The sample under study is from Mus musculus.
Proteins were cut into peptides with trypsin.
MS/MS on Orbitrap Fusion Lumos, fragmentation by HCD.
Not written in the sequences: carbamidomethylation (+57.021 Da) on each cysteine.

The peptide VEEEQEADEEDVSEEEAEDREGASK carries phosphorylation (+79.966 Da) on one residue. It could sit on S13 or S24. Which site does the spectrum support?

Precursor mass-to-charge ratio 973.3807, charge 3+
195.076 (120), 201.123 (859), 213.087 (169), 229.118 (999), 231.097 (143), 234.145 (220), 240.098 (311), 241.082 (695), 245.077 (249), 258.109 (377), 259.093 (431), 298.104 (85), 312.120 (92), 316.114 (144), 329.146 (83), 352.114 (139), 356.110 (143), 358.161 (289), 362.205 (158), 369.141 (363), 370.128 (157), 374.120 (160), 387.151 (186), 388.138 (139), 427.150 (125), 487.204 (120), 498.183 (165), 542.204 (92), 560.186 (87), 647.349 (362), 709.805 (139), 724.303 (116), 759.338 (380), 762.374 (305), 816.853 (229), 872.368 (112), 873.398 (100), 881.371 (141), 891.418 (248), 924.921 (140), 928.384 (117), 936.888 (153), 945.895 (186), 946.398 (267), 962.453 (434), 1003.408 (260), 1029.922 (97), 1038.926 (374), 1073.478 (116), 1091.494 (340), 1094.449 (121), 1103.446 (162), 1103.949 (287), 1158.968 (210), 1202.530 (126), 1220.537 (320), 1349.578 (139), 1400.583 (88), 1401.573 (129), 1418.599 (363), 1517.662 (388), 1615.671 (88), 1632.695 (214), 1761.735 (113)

Modified at S13: VEEEQEADEEDVS(ph)EEEAEDREGASK. The ions y6 at 647.349, y9 at 962.453 and y10 at 1091.494 fit S13 and not S24.

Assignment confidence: 99%
Peak identities: b2 at 229.118, a2 at 201.123, internal EE-H2O at 241.082, y9 at 962.453, internal EE at 259.093, y14-H3PO4 at 1517.662, y14-H3PO4(2+) at 759.338, internal EQ at 258.109, y19-H3PO4(2+) at 1038.926, internal EEQ-H2O at 369.141, y13-H3PO4 at 1418.599, y6 at 647.349, y10 at 1091.494, y11 at 1220.537, internal EQ-H2O at 240.098, y7 at 762.374, b3 at 358.161, y20-H3PO4(2+) isotope at 1103.949, y17-H3PO4(2+) isotope at 946.398, y18-H3PO4(2+) at 1003.408, internal DE at 245.077, y8 at 891.418, y15-H3PO4(2+) at 816.853, y2 at 234.145, y15-H3PO4 at 1632.695, internal EEQ at 387.151, y17-H3PO4(2+) at 945.895, y20-H3PO4(2+) at 1103.446, internal DEE at 374.120, y4 at 362.205, internal EAD at 316.114, internal EE-CO at 231.097, internal DEE-H2O at 356.110, y16-H3PO4(2+) at 881.371, y13-H3PO4(2+) at 709.805, y12 at 1349.578, internal EEE at 388.138, y11-H2O at 1202.530, b4 at 487.204, y10-H2O at 1073.478, y16-H3PO4 at 1761.735, y8-H2O at 873.398, internal EAD-H2O at 298.104, internal QEA at 329.146